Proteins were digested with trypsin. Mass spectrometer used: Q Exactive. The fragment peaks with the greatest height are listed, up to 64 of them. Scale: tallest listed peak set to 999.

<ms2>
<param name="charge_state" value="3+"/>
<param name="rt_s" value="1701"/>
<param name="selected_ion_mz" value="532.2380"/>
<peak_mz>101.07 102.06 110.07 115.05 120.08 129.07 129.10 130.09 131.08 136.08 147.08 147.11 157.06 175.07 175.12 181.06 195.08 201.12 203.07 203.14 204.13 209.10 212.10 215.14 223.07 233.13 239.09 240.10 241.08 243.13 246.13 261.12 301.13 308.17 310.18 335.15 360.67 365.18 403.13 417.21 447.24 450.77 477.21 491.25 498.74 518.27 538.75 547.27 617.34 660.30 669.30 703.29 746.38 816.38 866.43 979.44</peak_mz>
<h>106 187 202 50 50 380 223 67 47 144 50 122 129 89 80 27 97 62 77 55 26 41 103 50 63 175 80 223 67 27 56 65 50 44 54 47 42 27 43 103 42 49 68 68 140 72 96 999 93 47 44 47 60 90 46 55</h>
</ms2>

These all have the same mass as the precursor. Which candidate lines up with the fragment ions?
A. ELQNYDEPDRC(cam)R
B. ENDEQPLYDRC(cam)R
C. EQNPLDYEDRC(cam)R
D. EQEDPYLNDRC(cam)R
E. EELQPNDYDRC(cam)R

Best fit: D
Matched b and y ions per candidate: 5 for A, 4 for B, 5 for C, 9 for D and 4 for E.

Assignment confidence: near certain
Matched peaks:
547.27,y8^2
240.10,b2-18
102.06,a1
233.13,internal PY-28
136.08,Imm-Y
498.74,y7^2
101.07,Imm-Q
417.21,y6^2
538.75,y8-17^2
816.38,y6-17
175.12,y1
491.25,y3
241.08,b2-17
261.12,internal PY
246.13,y3^2
979.44,y7-17
335.15,y2
703.29,y5-17
660.30,y10-18^2
669.30,y10^2
360.67,y5^2